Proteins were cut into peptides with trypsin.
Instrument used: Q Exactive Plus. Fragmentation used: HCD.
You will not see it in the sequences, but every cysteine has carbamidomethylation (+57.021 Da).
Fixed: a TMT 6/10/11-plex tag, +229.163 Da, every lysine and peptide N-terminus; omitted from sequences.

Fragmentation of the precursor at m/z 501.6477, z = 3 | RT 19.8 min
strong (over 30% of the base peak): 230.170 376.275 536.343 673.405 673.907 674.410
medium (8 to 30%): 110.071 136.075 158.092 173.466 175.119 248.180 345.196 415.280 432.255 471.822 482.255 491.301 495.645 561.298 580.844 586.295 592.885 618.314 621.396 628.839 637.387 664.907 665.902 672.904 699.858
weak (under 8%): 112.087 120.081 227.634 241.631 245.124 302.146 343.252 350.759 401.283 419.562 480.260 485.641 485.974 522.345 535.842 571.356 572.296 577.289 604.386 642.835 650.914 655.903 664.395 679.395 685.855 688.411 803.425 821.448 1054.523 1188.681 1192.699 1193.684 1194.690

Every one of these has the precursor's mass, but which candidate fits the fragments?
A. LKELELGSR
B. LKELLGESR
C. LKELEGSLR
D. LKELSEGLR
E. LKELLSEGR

Answer: A

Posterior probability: 99%
Peak labels: 175.119 = y1 | 432.255 = y4 | 561.298 = y5 | 803.425 = y7 | 580.844 = y8++ | 343.252 = b1 | 350.759 = b2++ | 415.280 = b3++ | 471.822 = b4++ | 536.343 = b5++ | 592.885 = b6++ | 621.396 = b7++ | 664.907 = b8++ | 158.092 = y1-NH3 | 245.124 = y2-NH3 | 302.146 = y3-NH3 | 655.903 = b8-H2O++ | 495.645 = precursor-H2O+++ | 112.087 = imm R-NH3 | 230.170 = intact tag